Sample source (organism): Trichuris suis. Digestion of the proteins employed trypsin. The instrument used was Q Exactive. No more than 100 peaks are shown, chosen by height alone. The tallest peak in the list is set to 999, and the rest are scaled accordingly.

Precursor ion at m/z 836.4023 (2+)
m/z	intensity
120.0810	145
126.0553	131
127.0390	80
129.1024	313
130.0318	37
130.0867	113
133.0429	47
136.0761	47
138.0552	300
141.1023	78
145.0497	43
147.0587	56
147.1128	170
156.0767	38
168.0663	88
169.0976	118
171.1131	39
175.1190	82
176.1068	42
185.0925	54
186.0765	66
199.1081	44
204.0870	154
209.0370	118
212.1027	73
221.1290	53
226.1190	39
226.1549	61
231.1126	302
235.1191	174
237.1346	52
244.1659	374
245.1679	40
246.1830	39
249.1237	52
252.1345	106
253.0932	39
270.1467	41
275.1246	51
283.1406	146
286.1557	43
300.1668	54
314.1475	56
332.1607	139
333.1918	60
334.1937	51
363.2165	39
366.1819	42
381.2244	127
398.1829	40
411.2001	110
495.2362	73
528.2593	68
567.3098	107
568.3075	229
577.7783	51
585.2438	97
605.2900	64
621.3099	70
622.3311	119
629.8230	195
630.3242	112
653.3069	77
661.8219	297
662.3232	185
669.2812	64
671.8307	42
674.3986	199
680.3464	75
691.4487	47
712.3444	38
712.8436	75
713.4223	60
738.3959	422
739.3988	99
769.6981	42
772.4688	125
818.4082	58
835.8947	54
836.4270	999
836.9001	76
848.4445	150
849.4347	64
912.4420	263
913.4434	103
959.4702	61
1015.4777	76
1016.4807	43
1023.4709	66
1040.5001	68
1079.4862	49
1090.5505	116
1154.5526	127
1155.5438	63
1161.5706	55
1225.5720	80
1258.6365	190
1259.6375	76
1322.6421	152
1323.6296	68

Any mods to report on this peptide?
Yes. Mods: propionamide on C8 and oxidation on M11.

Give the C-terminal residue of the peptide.
K (lysine).

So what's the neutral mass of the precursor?
Evaluating 2 × (m/z − 1.00728) gives 1670.790 Da.

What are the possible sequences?
FTTPANQC[Propionamide]PIM[Oxidation]HPK (highly likely)

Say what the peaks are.
120.08 F immonium | 129.10 y1-H2O | 130.09 y1-NH3 | 147.11 y1 | 221.13 a2 | 226.15 y2-H2O | 231.11 b2-H2O | 244.17 y2 | 245.17 y2 13C | 249.12 b2 | 252.13 int. TPA-H2O | 270.15 int. TPA | 283.14 int. PAN | 314.15 int. ANQ | 332.16 b3-H2O | 363.22 y3-H2O | 381.22 y3 | 398.18 int. IM[Oxidation]H | 411.20 int. PANQ | 495.24 int. PIM[Oxidation]H | 528.26 y4 | 577.78 y9^2 | 585.24 int. PANQC[Propionamide] | 629.82 y11-CH4SO^2 | 630.32 y11-CH4SO^2 13C | 653.31 y11-NH3^2 | 661.82 y11^2 | 662.32 y11^2 13C | 674.40 y6-CH4SO | 680.35 y12-CH4SO^2 | 712.34 y12^2 | 738.40 y6 | 739.40 y6 13C | 848.44 y7-CH4SO | 912.44 y7 | 913.44 y7 13C | 1023.47 y8-NH3 | 1040.50 y8 | 1090.55 y9-CH4SO | 1154.55 y9 | 1225.57 y10 | 1258.64 y11-CH4SO | 1259.64 y11-CH4SO 13C | 1322.64 y11

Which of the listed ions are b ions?
b2.

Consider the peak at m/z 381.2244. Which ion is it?
m/z 381.2244 is identified as y3, representing the last 3 residues (HPK), charge 1+.

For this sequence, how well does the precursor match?
We calculate m/z 836.4027, so the error is -0.5 ppm.